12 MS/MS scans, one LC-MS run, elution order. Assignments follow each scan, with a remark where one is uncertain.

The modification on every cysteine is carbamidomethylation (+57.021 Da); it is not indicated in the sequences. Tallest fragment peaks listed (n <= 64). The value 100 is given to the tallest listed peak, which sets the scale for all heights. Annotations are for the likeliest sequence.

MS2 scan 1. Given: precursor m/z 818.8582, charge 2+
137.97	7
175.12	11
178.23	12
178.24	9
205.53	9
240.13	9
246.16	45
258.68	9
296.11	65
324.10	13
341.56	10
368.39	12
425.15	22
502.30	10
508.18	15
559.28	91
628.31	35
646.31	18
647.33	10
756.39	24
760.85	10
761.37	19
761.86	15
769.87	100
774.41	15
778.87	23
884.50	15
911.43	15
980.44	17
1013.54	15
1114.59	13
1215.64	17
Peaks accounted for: y1 (175.12), y2 (246.16), a2 (296.11), b2 (324.10), b3 (425.15), b4-H2O (508.18), y5 (559.28), y6-H3PO4 (628.31), y7-H3PO4 (756.39), parent-H3PO4²⁺ (769.87), y8-H3PO4 (884.50), b7 (911.43), b8-H3PO4 (980.44), y9-H3PO4 (1013.54), y10-H3PO4 (1114.59), y11-H3PO4 (1215.64)
Interpretation: CYTTEKKS[Phospho]PSEAR
Match confidence: very high
Modified residues: phosphorylation on S8

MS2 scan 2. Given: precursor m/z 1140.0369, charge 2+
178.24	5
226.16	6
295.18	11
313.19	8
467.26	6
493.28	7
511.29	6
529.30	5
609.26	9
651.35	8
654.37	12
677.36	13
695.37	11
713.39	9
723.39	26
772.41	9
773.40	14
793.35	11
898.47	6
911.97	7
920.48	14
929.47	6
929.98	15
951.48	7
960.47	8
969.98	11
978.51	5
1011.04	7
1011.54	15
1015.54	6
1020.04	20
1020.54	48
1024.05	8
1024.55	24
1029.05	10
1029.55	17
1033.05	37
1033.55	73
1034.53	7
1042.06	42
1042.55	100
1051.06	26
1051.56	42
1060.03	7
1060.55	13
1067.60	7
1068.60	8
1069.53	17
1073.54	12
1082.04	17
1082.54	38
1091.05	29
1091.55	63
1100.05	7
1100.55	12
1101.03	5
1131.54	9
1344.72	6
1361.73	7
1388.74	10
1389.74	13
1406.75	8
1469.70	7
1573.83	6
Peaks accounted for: y2-H2O (226.16), y3-H3PO4 (313.19), y5-H3PO4 (511.29), y5 (609.26), b6 (654.37), y7-H3PO4 (695.37), b7-H2O (723.39), y7 (793.35), b10 (1067.60), b10 M+1 (1068.60), parent-H3PO4²⁺ (1091.05), parent-H3PO4²⁺ M+1 (1091.55), parent-NH3²⁺ (1131.54), b13-H3PO4 (1388.74), b13-H3PO4 M+1 (1389.74), b13-NH3 (1469.70)
Interpretation: AQGQIRSPTKTHT[Phospho]PSPTS[Phospho]PK
Match confidence: very low
Runners-up: AQGQIRS[Phospho]PTKTHTPSPTS[Phospho]PK - very low; AQGQIRS[Phospho]PTKTHTPS[Phospho]PTSPK - very low; AQGQIRSPTKTHT[Phospho]PS[Phospho]PTSPK - very low

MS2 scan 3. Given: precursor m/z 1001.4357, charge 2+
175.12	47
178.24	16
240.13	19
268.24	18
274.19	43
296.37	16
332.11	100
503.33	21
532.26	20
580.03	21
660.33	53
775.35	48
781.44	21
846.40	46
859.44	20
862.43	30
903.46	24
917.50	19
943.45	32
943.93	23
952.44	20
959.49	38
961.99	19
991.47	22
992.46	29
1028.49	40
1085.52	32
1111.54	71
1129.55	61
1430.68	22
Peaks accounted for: y1 (175.12), y2 (274.19), b3 (332.11), y5 (660.33), b7 (775.35), y7 (846.40), parent-H3PO4²⁺ (952.44), y8 (959.49), y9-H3PO4 (1028.49), b11-H3PO4 (1129.55)
Interpretation: TDDVSEKTS[Phospho]LADQEEVR
Match confidence: high
Modified residues: phosphorylation on S9

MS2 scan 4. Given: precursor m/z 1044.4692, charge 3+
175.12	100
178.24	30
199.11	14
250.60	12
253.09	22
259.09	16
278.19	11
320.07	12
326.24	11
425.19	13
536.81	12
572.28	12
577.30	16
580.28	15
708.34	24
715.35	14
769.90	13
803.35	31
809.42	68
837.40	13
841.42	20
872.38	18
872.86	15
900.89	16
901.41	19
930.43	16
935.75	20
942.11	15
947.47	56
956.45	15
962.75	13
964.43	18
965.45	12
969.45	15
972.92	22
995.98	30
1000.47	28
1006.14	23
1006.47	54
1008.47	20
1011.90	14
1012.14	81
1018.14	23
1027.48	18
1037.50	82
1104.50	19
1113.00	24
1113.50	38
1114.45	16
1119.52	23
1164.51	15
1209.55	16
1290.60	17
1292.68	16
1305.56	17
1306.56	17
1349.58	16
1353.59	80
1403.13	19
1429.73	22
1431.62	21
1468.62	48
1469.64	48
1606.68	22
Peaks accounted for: y1 (175.12), y5 (577.30), y6 (708.34), y15²⁺ (803.35), b8-H3PO4 (809.42), y9 (1037.50), y22-NH3²⁺ (1104.50), y22²⁺ (1113.00), y22²⁺ M+1 (1113.50), y11 (1209.55), y13 (1353.59), y14 (1468.62)
Interpretation: KTPEGRAS[Phospho]PALGSGHHDGSGDSLEMSSLDR
Match confidence: low
Runners-up: KT[Phospho]PEGRASPALGSGHHDGSGDSLEMSSLDR - low

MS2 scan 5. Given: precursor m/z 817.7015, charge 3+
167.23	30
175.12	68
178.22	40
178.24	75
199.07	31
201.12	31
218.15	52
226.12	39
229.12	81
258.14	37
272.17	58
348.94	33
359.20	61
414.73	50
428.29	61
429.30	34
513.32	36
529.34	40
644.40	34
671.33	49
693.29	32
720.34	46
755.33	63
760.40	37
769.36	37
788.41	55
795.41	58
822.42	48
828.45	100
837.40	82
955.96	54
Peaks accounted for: a2 (201.12), y2 (218.15), b2 (229.12), y8²⁺ (414.73), y4 (428.29), y5 (529.34), y8 (828.45)
Interpretation: LDNTPAS[Phospho]PPRS[Phospho]PTEPSDTPIAK
Match confidence: very low
Runners-up: LDNT[Phospho]PAS[Phospho]PPRSPTEPSDTPIAK - very low; LDNT[Phospho]PASPPRS[Phospho]PTEPSDTPIAK - very low

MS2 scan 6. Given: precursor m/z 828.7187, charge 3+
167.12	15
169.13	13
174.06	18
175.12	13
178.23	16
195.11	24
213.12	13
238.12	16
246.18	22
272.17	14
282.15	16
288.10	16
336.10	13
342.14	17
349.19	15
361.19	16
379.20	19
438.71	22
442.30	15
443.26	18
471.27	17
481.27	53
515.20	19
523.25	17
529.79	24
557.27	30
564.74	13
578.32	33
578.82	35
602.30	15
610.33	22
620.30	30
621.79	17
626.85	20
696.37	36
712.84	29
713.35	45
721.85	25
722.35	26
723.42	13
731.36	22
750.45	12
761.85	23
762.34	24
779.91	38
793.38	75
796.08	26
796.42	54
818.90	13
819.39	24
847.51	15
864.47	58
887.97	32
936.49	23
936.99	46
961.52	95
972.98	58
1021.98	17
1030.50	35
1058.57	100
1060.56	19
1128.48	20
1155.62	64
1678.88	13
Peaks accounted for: b1 (174.06), y1 (175.12), int(PPS) (282.15), b2 (288.10), int(GT[Phospho]P) (336.10), int(GPPP) (349.19), int(PPPS) (379.20), y4 (471.27), y9²⁺ (481.27), b5-H3PO4 (515.20), int(PPSPSG) (523.25), y10²⁺ (529.79), y11²⁺ (578.32), y11²⁺ M+1 (578.82), y12²⁺ (626.85), y6 (696.37), y8 (864.47), y18²⁺ (887.97), y19²⁺ (936.49), y19²⁺ M+1 (936.99), y9 (961.52), y10 (1058.57), y11 (1155.62)
Interpretation: [Acetyl]-MNSGT[Phospho]PPPSPSGPPPPPAPQPQAR
Match confidence: moderate
Runners-up: [Acetyl]-MNS[Phospho]GTPPPSPSGPPPPPAPQPQAR - very low

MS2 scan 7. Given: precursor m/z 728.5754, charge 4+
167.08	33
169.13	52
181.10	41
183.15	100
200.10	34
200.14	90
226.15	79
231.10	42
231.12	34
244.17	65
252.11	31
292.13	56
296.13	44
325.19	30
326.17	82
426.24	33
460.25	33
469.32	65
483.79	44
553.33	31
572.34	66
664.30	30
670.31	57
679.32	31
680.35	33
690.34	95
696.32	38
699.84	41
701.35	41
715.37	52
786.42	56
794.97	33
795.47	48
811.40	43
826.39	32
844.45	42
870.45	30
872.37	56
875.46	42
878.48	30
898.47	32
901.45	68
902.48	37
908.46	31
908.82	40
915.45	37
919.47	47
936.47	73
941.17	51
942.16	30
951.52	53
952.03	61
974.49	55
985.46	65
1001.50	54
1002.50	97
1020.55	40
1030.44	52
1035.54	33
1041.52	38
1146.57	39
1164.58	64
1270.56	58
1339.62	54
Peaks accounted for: b2 (200.10), y2-H2O (226.15), y2 (244.17), y4 (469.32), y12-H3PO4²⁺ (670.31), y6 (715.37), y7 (786.42), b8-NH3 (872.37), y8 (915.45), b9-NH3 (985.46), y12-H3PO4 (1339.62)
Interpretation: QADSETKEIITEEPS[Phospho]EEEADMPKPK
Match confidence: very low
Runners-up: QADS[Phospho]ETKEIITEEPSEEEADMPKPK - very low; QADSETKEIIT[Phospho]EEPSEEEADMPKPK - very low; QADSET[Phospho]KEIITEEPSEEEADMPKPK - very low

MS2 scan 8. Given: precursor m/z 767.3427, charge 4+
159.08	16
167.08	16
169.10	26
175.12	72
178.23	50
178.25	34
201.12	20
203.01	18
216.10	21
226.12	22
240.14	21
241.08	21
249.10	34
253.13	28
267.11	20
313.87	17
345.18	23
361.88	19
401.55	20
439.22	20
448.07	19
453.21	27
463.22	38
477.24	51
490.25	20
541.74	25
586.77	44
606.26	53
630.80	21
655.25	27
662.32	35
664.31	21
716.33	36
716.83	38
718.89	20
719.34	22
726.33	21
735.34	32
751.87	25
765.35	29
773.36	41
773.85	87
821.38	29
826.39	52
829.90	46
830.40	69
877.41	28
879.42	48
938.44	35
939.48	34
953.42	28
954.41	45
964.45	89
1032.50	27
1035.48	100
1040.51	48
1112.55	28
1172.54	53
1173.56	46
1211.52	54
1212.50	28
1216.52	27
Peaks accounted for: int(GT) (159.08), y1 (175.12), int(TN) (216.10), y9²⁺ (439.22), y5 (477.24), b12-H3PO4²⁺ (541.74), y12²⁺ (586.77), b7-NH3 (606.26), b13²⁺ (655.25), y7 (662.32), y14-NH3²⁺ (664.31), y15²⁺ (716.33), y15²⁺ M+1 (716.83), b9-H2O (719.34), y16²⁺ (773.36), y17-NH3²⁺ (821.38), y17²⁺ (829.90), y17²⁺ M+1 (830.40), y9 (877.41), y18²⁺ (879.42), b11-H3PO4 (953.42), y10 (964.45), y11 (1035.48), y12 (1172.54), b13-H3PO4 (1211.52)
Interpretation: VGGTNHGGGS[Phospho]FEEVLNSTAHASSQNASAGSR
Match confidence: low
Runners-up: VGGT[Phospho]NHGGGSFEEVLNSTAHASSQNASAGSR - very low

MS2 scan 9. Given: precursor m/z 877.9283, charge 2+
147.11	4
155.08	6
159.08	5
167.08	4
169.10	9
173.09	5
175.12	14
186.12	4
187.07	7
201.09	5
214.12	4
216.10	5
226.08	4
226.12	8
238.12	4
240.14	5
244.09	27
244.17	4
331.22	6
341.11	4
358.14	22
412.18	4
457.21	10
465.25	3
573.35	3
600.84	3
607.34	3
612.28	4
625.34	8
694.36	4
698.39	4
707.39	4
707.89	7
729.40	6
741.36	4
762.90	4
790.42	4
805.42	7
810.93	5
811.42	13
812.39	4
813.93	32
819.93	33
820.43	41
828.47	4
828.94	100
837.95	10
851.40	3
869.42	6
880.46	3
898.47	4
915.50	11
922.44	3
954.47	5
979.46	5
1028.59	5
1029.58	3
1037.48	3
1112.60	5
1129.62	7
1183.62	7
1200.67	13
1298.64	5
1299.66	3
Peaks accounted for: int(AT-H2O) (155.08), int(AT) (173.09), y1 (175.12), int(NV-CO) (186.12), int(NV) (214.12), a2 (216.10), b2-H2O (226.08), b2 (244.09), y2 (331.22), b3-NH3 (341.11), b3 (358.14), b4 (457.21), y4 (573.35), y11-H3PO4²⁺ (600.84), y13-H3PO4²⁺ (707.39), y13-H3PO4²⁺ M+1 (707.89), y6-H3PO4 (729.40), b8-NH3 (812.39), y7-H3PO4 (828.47), parent-H3PO4²⁺ (828.94), parent-NH3²⁺ (869.42), y8-H3PO4 (915.50), y9-H3PO4 (1028.59), y10-H3PO4 (1129.62), y11-H3PO4 (1200.67), y11 (1298.64)
Interpretation: NENVATLSVSS[Phospho]LERR
Match confidence: low
Runners-up: NENVATLSVS[Phospho]SLERR - low

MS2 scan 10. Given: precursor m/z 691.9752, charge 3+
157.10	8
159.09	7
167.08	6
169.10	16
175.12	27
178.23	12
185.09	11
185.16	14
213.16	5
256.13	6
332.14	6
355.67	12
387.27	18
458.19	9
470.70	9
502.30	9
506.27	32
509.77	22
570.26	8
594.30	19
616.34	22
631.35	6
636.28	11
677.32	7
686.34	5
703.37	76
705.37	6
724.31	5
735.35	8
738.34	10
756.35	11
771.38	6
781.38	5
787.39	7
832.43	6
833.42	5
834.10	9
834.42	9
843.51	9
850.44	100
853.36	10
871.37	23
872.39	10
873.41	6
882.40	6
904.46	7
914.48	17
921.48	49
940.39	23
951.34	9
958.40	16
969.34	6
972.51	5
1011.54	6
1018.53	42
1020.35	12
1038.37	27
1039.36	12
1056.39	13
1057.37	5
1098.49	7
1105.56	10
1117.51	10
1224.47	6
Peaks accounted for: int(SP-CO) (157.10), immonium W (159.09), int(SP-H2O) (167.08), int(PA) (169.10), y1 (175.12), int(SP) (185.09), int(VI-CO) (185.16), int(VI) (213.16), int(SPA) (256.13), y3 (387.27), y4 (502.30), y9²⁺ (509.77), b5-H3PO4 (570.26), y5 (616.34), y6 (703.37), y13-H3PO4²⁺ (738.34), b6-H3PO4 (756.35), y7-H2O (832.43), y7-NH3 (833.42), y7 (850.44), b7-H3PO4 (871.37), y8-NH3 (904.46), y8 (921.48), b7-H2O (951.34), b8-H3PO4 (958.40), b7 (969.34), y9 (1018.53), b8-H2O (1038.37), b8-NH3 (1039.36), b8 (1056.39), y10 (1105.56), b10 (1224.47)
Interpretation: ETRNS[Phospho]WDSPAFSNDVIR
Match confidence: moderate
Runners-up: ET[Phospho]RNSWDSPAFSNDVIR - very low

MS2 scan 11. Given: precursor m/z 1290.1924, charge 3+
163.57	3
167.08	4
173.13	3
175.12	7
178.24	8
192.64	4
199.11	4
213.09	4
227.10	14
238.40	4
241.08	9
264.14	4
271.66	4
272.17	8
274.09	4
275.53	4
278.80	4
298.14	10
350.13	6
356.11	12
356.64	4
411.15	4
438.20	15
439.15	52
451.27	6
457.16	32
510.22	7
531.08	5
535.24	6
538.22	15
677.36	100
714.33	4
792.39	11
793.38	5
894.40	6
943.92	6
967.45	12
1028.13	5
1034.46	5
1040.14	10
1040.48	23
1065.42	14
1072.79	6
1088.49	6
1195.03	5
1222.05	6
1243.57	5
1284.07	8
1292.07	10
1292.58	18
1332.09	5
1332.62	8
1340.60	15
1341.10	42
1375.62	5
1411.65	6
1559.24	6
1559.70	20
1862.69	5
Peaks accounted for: y1 (175.12), b2-H3PO4 (241.08), int(PEA) (298.14), b3-H3PO4 (356.11), y3 (451.27), b4-H3PO4 (457.16), y8-NH3²⁺ (510.22), y5 (677.36), y6 (792.39), y19²⁺ (1195.03), y20²⁺ (1243.57), y21²⁺ (1292.07), y21²⁺ M+1 (1292.58), y22-NH3²⁺ (1332.09), y22²⁺ (1340.60), y22²⁺ M+1 (1341.10), b17-H2O (1862.69)
Interpretation: [Acetyl]-S[Phospho]EDTVPEAAS[Phospho]PPPSQGQHYFDRFSEDDPEYLR
Match confidence: moderate
Runners-up: [Acetyl]-SEDT[Phospho]VPEAAS[Phospho]PPPSQGQHYFDRFSEDDPEYLR - very low

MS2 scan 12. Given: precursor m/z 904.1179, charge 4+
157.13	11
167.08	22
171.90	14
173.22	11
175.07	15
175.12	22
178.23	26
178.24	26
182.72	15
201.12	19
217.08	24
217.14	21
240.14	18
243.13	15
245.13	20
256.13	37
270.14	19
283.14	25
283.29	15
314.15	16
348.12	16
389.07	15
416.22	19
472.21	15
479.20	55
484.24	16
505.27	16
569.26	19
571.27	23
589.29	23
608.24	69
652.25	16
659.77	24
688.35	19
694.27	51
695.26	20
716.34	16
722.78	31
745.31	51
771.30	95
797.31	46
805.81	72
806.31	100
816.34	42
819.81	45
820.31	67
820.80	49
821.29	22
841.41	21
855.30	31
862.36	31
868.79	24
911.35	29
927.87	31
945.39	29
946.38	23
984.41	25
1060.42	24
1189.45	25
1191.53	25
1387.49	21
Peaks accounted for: b2 (175.07), y1 (175.12), b3-H2O (256.13), int(SEM) (348.12), int(NSLT) (416.22), y4 (479.20), b6-H2O (571.27), b6 (589.29), y5 (608.24), b7 (688.35), y12-H3PO4²⁺ (694.27), y13-H3PO4²⁺ (722.78), y6 (745.31), y14-H3PO4²⁺ (771.30), y7 (816.34), y16-H3PO4²⁺ (911.35), y8 (945.39), y9 (1060.42), y10 (1189.45)
Interpretation: SSVSDLVNSLTSEMLMLS[Phospho]PGS[Phospho]EEDEAHEGCSR
Match confidence: high
Modified residues: phosphorylation on S18 and phosphorylation on S21

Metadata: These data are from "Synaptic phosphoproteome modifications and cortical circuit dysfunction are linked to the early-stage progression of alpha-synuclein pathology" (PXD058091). The sample was taken from Mus musculus. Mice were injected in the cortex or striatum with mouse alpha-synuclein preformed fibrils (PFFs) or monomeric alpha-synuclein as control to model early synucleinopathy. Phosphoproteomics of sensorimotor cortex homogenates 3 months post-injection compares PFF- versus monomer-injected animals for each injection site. Sample details: strain: C57; material: sensorimotor cortex homogenate; treatment: monomeric alpha-synuclein (control); time: 3 months post-injection; extract: phosphopeptide enrichment (PolyMAC). Digestion enzyme: trypsin. Acquisition details: instrument Orbitrap Fusion Lumos, fragmentation HCD.